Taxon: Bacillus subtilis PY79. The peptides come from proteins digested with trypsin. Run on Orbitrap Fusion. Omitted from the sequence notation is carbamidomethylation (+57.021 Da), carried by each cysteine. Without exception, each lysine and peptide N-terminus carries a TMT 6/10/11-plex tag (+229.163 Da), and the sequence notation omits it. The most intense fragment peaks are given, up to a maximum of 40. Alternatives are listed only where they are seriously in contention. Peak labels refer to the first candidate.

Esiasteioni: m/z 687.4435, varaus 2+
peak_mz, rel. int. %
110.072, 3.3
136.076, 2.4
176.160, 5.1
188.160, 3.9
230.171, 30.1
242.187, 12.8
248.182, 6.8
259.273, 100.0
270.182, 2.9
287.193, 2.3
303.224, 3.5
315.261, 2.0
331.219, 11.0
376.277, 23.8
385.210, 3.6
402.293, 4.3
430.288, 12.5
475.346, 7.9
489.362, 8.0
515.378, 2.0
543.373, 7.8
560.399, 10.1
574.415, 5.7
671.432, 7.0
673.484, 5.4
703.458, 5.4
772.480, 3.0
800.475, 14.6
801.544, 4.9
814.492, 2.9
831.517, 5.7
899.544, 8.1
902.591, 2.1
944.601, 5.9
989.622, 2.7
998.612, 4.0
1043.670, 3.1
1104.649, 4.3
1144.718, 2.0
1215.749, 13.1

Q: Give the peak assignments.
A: 376.277 y1 +K; 475.346 y2 +V; 574.415 y3 +V; 703.458 y4 +E; 831.517 y5 +Q; 944.601 y6 +I; 1043.670 y7 +V; 331.219 b1 +T; 430.288 b2 +V; 543.373 b3 +I; 671.432 b4 +Q; 800.475 b5 +E; 899.544 b6 +V; 998.612 b7 +V; 814.492 y5-NH3; 303.224 a1; 402.293 a2; 515.378 a3; 772.480 a5; 230.171 intact tag

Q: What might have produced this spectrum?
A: TVIQEVVK
Confidence in the match: confident

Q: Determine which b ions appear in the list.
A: b1, b2, b3, b4, b5, b6 and b7.